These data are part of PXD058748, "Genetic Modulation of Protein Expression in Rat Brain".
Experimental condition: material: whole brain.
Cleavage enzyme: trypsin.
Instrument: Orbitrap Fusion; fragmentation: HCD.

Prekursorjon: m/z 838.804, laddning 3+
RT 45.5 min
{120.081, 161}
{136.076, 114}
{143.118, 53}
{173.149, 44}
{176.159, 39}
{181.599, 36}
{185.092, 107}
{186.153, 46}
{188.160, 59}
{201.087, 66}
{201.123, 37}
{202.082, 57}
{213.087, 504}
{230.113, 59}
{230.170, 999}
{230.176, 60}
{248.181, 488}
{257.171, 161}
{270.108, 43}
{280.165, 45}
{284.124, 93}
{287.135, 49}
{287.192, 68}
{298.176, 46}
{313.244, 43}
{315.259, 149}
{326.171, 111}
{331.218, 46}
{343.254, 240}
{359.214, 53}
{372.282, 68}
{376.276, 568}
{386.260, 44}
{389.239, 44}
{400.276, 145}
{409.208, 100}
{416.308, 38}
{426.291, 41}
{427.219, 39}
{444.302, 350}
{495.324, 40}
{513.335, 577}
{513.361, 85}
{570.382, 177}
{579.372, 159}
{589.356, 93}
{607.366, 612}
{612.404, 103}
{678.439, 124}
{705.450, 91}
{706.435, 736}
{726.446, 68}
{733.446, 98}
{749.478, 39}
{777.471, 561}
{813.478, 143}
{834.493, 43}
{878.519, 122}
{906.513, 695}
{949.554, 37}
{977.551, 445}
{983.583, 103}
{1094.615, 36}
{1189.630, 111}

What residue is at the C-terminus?
Lysine, i.e. K.

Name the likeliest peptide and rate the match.
(tmt)-LTYVAEAPDLTQGLSNVHK(tmt) (99%)

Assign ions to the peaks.
imm Y (136.076) | int. PD-CO (185.092) | int. AE (201.087) | int. LS (201.123) | int. SN (202.082) | int. PD (213.087) | int. TQ (230.113) | whole tag (230.170) | y2++ (257.171) | int. APD (284.124) | int. TQG (287.135) | a1+ (315.259) | int. PDL (326.171) | b1+ (343.254) | y1+ (376.276) | a2+ (416.308) | b2-H2O+ (426.291) | int. PDLT (427.219) | b2+ (444.302) | y2-H2O+ (495.324) | y2+ (513.335) | a3+ (579.372) | b3-H2O+ (589.356) | b3+ (607.366) | y3+ (612.404) | a4+ (678.439) | b4+ (706.435) | y4+ (726.446) | a5+ (749.478) | b5+ (777.471) | y5+ (813.478) | a6+ (878.519) | b6+ (906.513) | a7+ (949.554) | b7+ (977.551) | y7+ (983.583) | y8-NH3+ (1094.615) | b9+ (1189.630)

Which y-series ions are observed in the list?
y1, y2, y3, y4, y5 and y7.

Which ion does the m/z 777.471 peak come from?
m/z 777.471, ion b5+, the first 5 residues (LTYVA), charge 1+.

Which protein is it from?
Nitric oxide synthase 1 (Nos1, P29476), residues 971 to 989 (shared; other genes: 1).

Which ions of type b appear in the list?
b1, b2, b3, b4, b5, b6, b7 and b9.